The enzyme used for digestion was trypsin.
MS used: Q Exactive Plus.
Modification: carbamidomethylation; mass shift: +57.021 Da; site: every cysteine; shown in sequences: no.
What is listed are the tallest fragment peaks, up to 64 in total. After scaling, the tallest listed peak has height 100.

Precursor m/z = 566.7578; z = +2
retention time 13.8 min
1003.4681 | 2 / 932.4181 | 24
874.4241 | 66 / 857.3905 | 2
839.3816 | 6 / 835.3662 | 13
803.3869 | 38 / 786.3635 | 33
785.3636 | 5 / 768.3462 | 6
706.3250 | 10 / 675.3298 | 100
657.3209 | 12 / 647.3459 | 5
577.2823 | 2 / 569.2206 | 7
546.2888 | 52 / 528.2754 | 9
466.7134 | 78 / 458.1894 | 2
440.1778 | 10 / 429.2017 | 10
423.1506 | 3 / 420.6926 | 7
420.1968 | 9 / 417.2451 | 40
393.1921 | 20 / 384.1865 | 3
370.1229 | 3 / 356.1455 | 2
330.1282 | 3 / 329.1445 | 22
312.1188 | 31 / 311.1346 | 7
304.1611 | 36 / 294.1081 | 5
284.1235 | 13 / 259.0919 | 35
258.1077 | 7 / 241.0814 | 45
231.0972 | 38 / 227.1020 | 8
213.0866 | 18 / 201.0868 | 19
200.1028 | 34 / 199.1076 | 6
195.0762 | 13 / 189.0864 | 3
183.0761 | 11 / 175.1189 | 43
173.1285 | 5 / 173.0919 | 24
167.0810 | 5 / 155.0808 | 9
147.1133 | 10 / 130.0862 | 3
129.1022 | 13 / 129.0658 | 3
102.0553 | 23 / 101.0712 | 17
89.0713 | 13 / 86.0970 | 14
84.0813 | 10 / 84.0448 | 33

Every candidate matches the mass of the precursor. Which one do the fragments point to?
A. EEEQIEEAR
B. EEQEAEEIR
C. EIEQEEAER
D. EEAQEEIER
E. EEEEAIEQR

D, peptide EEAQEEIER. Ion matches (b and y): 4 for A, 6 for B, 3 for C, 11 for D and 4 for E.

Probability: 99%
Peak annotations: 84.0448 -> E-H2O immonium; 86.0970 -> L/I immonium; 101.0712 -> Q immonium; 102.0553 -> a1+; 173.0919 -> internal EA-CO; 175.1189 -> y1+; 183.0761 -> internal EA-H2O; 200.1028 -> internal AQ; 201.0868 -> internal EA; 231.0972 -> a2+; 241.0814 -> b2-H2O+; 258.1077 -> internal QE; 259.0919 -> b2+; 304.1611 -> y2+; 311.1346 -> internal EAQ-H2O; 312.1188 -> b3-H2O+; 329.1445 -> internal EAQ; 330.1282 -> b3+; 393.1921 -> y6-H2O++; 417.2451 -> y3+; 429.2017 -> y7-NH3++; 440.1778 -> b4-H2O+; 458.1894 -> b4+; 528.2754 -> y4-H2O+; 546.2888 -> y4+; 569.2206 -> b5-H2O+; 657.3209 -> y5-H2O+; 675.3298 -> y5+; 786.3635 -> y6-NH3+; 803.3869 -> y6+; 857.3905 -> y7-NH3+; 874.4241 -> y7+; 1003.4681 -> y8+